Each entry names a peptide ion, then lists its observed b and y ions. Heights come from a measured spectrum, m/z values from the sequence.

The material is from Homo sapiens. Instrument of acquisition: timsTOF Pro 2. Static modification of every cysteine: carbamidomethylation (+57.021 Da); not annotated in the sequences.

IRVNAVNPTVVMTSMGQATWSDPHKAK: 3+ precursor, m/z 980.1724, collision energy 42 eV
```text
picco 580.357: 98 y(5)
picco 653.409: 86 b(6)
picco 767.452: 73 b(7)
picco 782.416: 69 y(7)
picco 822.894: 87 y(15)²⁺
picco 1064.621: 63 b(10)
picco 1140.580: 95 y(10)
picco 1180.080: 100 b(22)²⁺
picco 1193.088: 59 y(22)²⁺
picco 1268.638: 61 y(11)
picco 1297.136: 64 b(24)²⁺
picco 1325.660: 9 y(12)
picco 1613.850: 26 b(15)
```

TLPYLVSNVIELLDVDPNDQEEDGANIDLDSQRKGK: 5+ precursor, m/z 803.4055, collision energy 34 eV
```text
picco 215.139: 50 b(2)
picco 332.229: 67 y(3)
picco 466.270: 80 y(8)²⁺
picco 523.783: 29 y(9)²⁺
picco 588.339: 33 b(5)
picco 637.347: 39 y(11)²⁺
picco 672.865: 17 y(12)²⁺
picco 687.408: 44 b(6)
picco 701.376: 100 y(13)²⁺
picco 758.889: 72 y(14)²⁺
picco 774.440: 45 b(7)
picco 818.448: 22 y(7)
picco 823.411: 98 y(15)²⁺
picco 887.932: 61 y(16)²⁺
picco 888.483: 53 b(8)
picco 931.532: 60 y(8)
picco 951.961: 66 y(17)²⁺
picco 987.551: 37 b(9)
picco 1009.475: 86 y(18)²⁺
picco 1066.496: 55 y(19)²⁺
picco 1100.635: 49 b(10)
picco 1115.023: 64 y(20)²⁺
picco 1172.536: 53 y(21)²⁺
picco 1222.070: 68 y(22)²⁺
picco 1229.678: 38 b(11)
picco 1273.686: 52 y(11)
picco 1279.584: 68 y(23)²⁺
```

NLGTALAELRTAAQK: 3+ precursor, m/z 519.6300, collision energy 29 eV
```text
picco 228.134: 25 b(2)
picco 275.171: 8 y(2)
picco 285.156: 14 b(3)
picco 346.208: 18 y(3)
picco 386.203: 9 b(4)
picco 394.243: 17 y(7)²⁺
picco 417.246: 8 y(4)
picco 458.764: 11 y(8)²⁺
picco 494.283: 22 y(9)²⁺
picco 518.293: 10 y(5)
picco 520.298: 9 b(10)²⁺
picco 550.825: 19 y(10)²⁺
picco 570.325: 5 b(6)
picco 586.343: 29 y(11)²⁺
picco 636.867: 19 y(12)²⁺
picco 641.859: 14 b(13)²⁺
picco 665.378: 100 y(13)²⁺
picco 674.394: 11 y(6)
picco 721.920: 5 y(14)²⁺
picco 770.404: 5 b(8)
picco 787.478: 8 y(7)
picco 916.521: 15 y(8)
picco 987.558: 20 y(9)
picco 1100.642: 5 y(10)
picco 1171.679: 8 y(11)
picco 1329.749: 5 y(13)
```

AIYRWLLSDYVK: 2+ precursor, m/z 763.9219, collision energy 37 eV
```text
picco 246.181: 62 y(2)
picco 409.245: 52 y(3)
picco 611.304: 51 y(5)
picco 724.388: 73 y(6)
picco 916.540: 26 b(7)
picco 1003.572: 59 b(8)
picco 1023.551: 100 y(8)
picco 1118.599: 73 b(9)
picco 1281.663: 49 b(10)
picco 1380.731: 53 b(11)
```

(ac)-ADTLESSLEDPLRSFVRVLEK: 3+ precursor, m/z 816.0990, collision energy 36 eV
```text
picco 229.082: 24 b(2)
picco 330.130: 100 b(3)
picco 443.214: 50 b(4)
picco 567.343: 41 y(9)²⁺
picco 572.256: 34 b(5)
picco 659.288: 20 b(6)
picco 672.411: 71 y(11)²⁺
picco 729.925: 34 y(12)²⁺
picco 735.360: 58 b(13)²⁺
picco 743.477: 13 y(6)
picco 794.446: 37 y(13)²⁺
picco 850.988: 49 y(14)²⁺
picco 859.404: 25 b(8)
picco 894.504: 31 y(15)²⁺
picco 938.020: 53 y(16)²⁺
picco 988.447: 31 b(9)
picco 1002.542: 85 y(17)²⁺
picco 1029.529: 3 b(18)²⁺
picco 1059.084: 52 y(18)²⁺
picco 1103.474: 17 b(10)
picco 1109.608: 34 y(19)²⁺
picco 1150.592: 22 b(20)²⁺
```

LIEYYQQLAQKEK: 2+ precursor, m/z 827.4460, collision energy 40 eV
```text
picco 276.155: 88 y(2)
picco 356.218: 100 b(3)
picco 404.250: 33 y(3)
picco 519.281: 72 b(4)
picco 532.309: 63 y(4)
picco 603.346: 71 y(5)
picco 682.345: 45 b(5)
picco 716.430: 63 y(6)
picco 810.403: 70 b(6)
picco 844.489: 48 y(7)
picco 938.462: 38 b(7)
picco 972.547: 53 y(8)
picco 1051.546: 8 b(8)
picco 1135.611: 81 y(9)
picco 1250.642: 57 b(10)
picco 1298.674: 96 y(10)
picco 1378.737: 61 b(11)
picco 1427.717: 38 y(11)
```

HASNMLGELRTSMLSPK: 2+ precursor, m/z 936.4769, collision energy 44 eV
```text
picco 244.166: 63 y(2)
picco 541.219: 100 b(5)
picco 575.322: 52 y(5)
picco 654.303: 31 b(6)
picco 919.503: 77 y(8)
picco 1428.672: 42 b(13)
```

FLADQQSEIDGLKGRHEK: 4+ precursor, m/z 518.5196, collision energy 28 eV
```text
picco 261.160: 24 b(2)
picco 276.155: 5 y(2)
picco 313.672: 47 y(5)²⁺
picco 332.197: 23 b(3)
picco 413.214: 27 y(3)
picco 447.224: 26 b(4)
picco 462.772: 38 y(8)²⁺
picco 520.286: 41 y(9)²⁺
picco 569.315: 26 y(4)
picco 575.282: 6 b(5)
picco 576.828: 100 y(10)²⁺
picco 626.337: 47 y(5)
picco 641.349: 38 y(11)²⁺
picco 684.865: 56 y(12)²⁺
picco 703.341: 30 b(6)
picco 748.894: 11 y(13)²⁺
picco 754.432: 24 y(6)
picco 790.373: 16 b(7)
picco 812.924: 31 y(14)²⁺
picco 867.516: 11 y(7)
picco 870.437: 19 y(15)²⁺
picco 905.956: 12 y(16)²⁺
picco 919.416: 17 b(8)
picco 924.537: 15 y(8)
picco 1039.564: 11 y(9)
picco 1152.648: 14 y(10)
```

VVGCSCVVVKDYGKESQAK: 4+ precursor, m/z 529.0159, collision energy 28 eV
```text
picco 218.150: 19 y(2)
picco 256.166: 19 b(3)
picco 345.693: 17 y(6)²⁺
picco 374.203: 17 y(7)²⁺
picco 416.196: 14 b(4)
picco 433.241: 30 y(4)
picco 455.735: 24 y(8)²⁺
picco 513.249: 33 y(9)²⁺
picco 562.283: 32 y(5)
picco 577.296: 36 y(10)²⁺
picco 602.297: 40 b(11)²⁺
picco 626.830: 40 y(11)²⁺
picco 663.259: 16 b(6)
picco 676.364: 100 y(12)²⁺
picco 690.378: 17 y(6)
picco 725.899: 40 y(13)²⁺
picco 747.400: 50 y(7)
picco 762.327: 19 b(7)
picco 805.914: 51 y(14)²⁺
picco 840.908: 16 b(15)²⁺
picco 849.430: 64 y(15)²⁺
picco 861.396: 6 b(8)
picco 910.463: 21 y(8)
picco 929.445: 9 y(16)²⁺
picco 948.453: 15 b(17)²⁺
picco 957.956: 26 y(17)²⁺
picco 1007.490: 22 y(18)²⁺
picco 1025.490: 30 y(9)
picco 1153.585: 16 y(10)
picco 1252.653: 9 y(11)
picco 1351.722: 9 y(12)
picco 1551.766: 10 b(14)
```